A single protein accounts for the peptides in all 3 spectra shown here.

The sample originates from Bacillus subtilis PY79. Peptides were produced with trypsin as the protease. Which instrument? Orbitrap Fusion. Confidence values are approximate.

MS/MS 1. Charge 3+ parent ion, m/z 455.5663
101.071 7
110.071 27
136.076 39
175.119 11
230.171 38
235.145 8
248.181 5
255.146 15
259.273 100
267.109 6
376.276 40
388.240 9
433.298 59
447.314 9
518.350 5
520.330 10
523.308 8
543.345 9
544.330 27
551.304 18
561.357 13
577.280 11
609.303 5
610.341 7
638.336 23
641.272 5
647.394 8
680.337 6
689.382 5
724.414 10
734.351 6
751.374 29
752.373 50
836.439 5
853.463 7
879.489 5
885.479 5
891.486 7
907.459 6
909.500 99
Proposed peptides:
  M(+15.99)NIHEYQGK(+229.16) (near certain, 99%)
Peak labels:
* 101.07 = immonium Q
* 110.07 = immonium H
* 136.08 = immonium Y
* 230.17 = intact tag
* 376.28 = y1
* 433.30 = y2
* 543.35 = y3-H2O
* 544.33 = y3-NH3
* 561.36 = y3
* 641.27 = b5
* 724.41 = y4
* 836.44 = y5-NH3
* 853.46 = y5

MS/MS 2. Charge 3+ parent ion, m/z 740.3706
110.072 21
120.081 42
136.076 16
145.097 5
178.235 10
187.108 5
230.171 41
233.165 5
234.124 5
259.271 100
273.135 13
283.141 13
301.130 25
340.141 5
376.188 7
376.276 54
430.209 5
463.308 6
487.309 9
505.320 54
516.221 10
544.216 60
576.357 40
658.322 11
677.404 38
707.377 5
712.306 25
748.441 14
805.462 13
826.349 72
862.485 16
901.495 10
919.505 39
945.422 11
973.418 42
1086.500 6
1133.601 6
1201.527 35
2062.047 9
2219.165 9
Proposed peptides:
  HYGGEPANFLDVGGGATAEK(+229.16) (near certain, 99%)
Peak labels:
* 110.07 = immonium H
* 120.08 = immonium F
* 136.08 = immonium Y
* 230.17 = intact tag
* 273.14 = a2
* 283.14 = PAN internal
* 301.13 = b2
* 340.14 = b3-H2O
* 376.19 = FLD internal
* 376.28 = y1
* 430.21 = PANF internal
* 487.31 = y2-H2O
* 505.32 = y2
* 516.22 = a5
* 544.22 = b5
* 576.36 = y3
* 658.32 = PANFLD internal
* 677.40 = y4
* 712.31 = b7
* 748.44 = y5
* 805.46 = y6
* 826.35 = b8
* 862.49 = y7
* 901.50 = y8-H2O
* 919.51 = y8
* 945.42 = a9
* 973.42 = b9
* 1086.50 = b10
* 1133.60 = y10
* 1201.53 = b11

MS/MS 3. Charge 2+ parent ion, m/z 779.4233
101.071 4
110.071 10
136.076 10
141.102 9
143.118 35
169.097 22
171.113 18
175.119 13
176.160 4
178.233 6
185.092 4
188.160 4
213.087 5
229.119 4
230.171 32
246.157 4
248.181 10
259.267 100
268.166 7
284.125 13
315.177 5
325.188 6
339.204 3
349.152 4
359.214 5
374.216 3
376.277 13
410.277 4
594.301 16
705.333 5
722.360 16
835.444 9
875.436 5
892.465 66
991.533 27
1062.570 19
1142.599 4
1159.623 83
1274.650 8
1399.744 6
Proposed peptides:
  AVIDPAVGLQGYQAR (near certain, 99%)
Peak labels:
* 101.07 = immonium Q
* 136.08 = immonium Y
* 141.10 = PA-CO internal
* 143.12 = a2
* 169.10 = PA internal
* 171.11 = b2
* 175.12 = y1
* 185.09 = DP-CO internal
* 213.09 = DP internal
* 229.12 = ID internal
* 246.16 = y2
* 268.17 = PAV internal
* 284.13 = DPA internal
* 325.19 = PAVG internal
* 349.15 = QGY internal
* 374.22 = y3
* 594.30 = y5
* 705.33 = y6-NH3
* 722.36 = y6
* 835.44 = y7
* 875.44 = y8-NH3
* 892.47 = y8
* 991.53 = y9
* 1062.57 = y10
* 1142.60 = y11-NH3
* 1159.62 = y11
* 1274.65 = y12

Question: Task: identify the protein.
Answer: Succinate--CoA ligase [ADP-forming] subunit beta (sucC, P80886).

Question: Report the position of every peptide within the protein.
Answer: MNIHEYQGK (1-9), AVIDPAVGLQGYQAR (147-161), HYGGEPANFLDVGGGATAEK (278-297).

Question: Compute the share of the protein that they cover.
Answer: They account for 44 of the protein's 385 residues (11%).